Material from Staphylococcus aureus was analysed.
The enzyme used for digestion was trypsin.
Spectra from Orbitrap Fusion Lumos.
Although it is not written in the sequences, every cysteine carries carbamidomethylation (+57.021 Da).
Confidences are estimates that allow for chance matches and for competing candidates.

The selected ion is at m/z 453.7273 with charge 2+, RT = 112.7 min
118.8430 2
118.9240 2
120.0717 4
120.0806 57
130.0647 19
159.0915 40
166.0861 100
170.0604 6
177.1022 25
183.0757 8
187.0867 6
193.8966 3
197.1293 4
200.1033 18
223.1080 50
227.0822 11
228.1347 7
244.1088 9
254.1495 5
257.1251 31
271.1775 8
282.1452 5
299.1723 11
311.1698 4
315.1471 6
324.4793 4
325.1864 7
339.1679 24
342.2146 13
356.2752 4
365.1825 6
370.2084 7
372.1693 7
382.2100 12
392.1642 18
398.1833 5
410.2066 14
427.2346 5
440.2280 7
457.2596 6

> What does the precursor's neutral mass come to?
(m/z − 1.00728) × 2 = 905.440 Da.

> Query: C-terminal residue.
Phenylalanine (F)

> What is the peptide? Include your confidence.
{"AQGLGAWGF": "firm, 99%"}

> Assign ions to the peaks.
mz,ion
120.0806,F immonium
159.0915,W immonium
166.0861,y1
183.0757,b2-NH3
200.1033,b2
223.1080,y2
228.1347,internal GLG
244.1088,internal WG
257.1251,b3
299.1723,internal QGL
315.1471,internal GAW
342.2146,a4
370.2084,b4
372.1693,internal GAWG
410.2066,b5-NH3
427.2346,b5